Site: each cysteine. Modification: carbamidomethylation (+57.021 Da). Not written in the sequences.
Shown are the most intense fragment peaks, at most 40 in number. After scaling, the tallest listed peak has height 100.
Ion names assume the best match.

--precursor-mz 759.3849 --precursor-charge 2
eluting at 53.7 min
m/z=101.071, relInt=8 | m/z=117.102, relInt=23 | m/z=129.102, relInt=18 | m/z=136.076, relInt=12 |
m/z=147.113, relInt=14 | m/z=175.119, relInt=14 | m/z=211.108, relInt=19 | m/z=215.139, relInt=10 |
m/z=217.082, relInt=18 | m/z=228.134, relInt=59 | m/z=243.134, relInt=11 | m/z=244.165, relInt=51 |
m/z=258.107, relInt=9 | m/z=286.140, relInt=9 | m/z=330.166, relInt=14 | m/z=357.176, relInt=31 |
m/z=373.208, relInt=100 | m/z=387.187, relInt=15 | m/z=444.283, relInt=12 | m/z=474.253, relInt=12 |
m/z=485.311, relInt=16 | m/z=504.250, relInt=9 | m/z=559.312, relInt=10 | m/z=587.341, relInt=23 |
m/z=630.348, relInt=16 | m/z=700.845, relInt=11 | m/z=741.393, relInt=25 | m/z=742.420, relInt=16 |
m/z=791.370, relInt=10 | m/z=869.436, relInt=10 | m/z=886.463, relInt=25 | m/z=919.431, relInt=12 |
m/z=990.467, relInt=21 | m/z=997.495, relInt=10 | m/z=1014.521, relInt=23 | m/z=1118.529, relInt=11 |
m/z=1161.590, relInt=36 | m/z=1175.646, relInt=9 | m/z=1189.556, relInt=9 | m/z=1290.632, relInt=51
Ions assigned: 147.113 is y(1) | 244.165 is y(2) | 444.283 is y(4) | 559.312 is y(5) | 630.348 is y(6) | 886.463 is y(8) | 1014.521 is y(9) | 1161.590 is y(10) | 1290.632 is y(11) | 228.134 is b(2) | 357.176 is b(3) | 504.250 is b(4) | 129.102 is y(1)-H2O | 869.436 is y(8)-NH3 | 997.495 is y(9)-NH3 | 700.845 is y(12)-H2O 2+ | 211.108 is b(2)-NH3 | 258.107 is internal QE | 387.187 is internal ADSL | 101.071 is Imm-Q
Peptide candidates:
1. VQEFQQQADSLPK | firm
Modifications: none
Formula: C66H104N18O23
Theoretical neutral mass: 1516.7522 Da
Mass error: +2.0 ppm
Explained intensity: 54%
Cleavages seen: 9 of 12
Order not fixed by the main ion series: V1-Q2, S10-L11
Likely also present: SELAQAQADLANCK, 2+, precursor 759.86. Ions: 217.082 is b(2) | 330.166 is b(3) | 791.370 is y(7) | 919.431 is y(8) | 990.467 is y(9) | 1118.529 is y(10) | 1189.556 is y(11)

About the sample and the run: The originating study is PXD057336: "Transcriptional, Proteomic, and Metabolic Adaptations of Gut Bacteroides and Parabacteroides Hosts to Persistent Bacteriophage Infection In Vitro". Peptides were generated by digestion with trypsin. MS instrument: Orbitrap Exploris 480 | fragmentation: HCD.